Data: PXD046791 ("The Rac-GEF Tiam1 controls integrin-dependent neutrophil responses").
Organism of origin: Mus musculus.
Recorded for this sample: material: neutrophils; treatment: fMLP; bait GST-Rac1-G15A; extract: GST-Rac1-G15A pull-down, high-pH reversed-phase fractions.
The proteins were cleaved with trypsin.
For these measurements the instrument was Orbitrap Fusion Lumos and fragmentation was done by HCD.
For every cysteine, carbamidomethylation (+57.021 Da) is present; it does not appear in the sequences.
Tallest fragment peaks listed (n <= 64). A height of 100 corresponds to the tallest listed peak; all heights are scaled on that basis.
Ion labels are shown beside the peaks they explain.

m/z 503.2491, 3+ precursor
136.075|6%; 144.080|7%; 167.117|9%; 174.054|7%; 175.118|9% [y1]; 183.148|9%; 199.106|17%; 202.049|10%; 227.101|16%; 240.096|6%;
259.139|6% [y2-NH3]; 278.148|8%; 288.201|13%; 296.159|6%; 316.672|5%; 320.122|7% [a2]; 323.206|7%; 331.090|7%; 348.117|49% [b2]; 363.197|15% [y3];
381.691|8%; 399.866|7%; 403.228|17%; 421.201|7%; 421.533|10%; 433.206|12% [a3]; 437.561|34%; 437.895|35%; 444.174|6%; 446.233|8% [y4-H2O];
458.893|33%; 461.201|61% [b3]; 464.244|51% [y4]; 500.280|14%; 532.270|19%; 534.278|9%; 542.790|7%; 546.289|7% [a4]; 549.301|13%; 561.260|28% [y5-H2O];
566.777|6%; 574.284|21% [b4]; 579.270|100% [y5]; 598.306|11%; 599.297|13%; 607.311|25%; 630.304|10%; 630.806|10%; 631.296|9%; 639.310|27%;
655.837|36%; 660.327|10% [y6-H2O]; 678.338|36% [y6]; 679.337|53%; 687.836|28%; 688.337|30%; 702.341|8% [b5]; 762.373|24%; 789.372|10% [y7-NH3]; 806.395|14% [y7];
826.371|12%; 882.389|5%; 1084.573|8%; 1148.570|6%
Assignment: W(+31.99)ELLQQVDTSTR
Chance of being right: 0.90
Modifications: dioxidation on W1; Formula: C64H102N18O24; Calculated monoisotopic mass: 1506.7314 Da; Bonds covered: 9 of 11; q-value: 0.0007; Protein match: Keratin, type II cytoskeletal 1 (KRT1, P04264); Species: Homo sapiens; Residues whose order the peaks leave open: W1-E2, S10-T11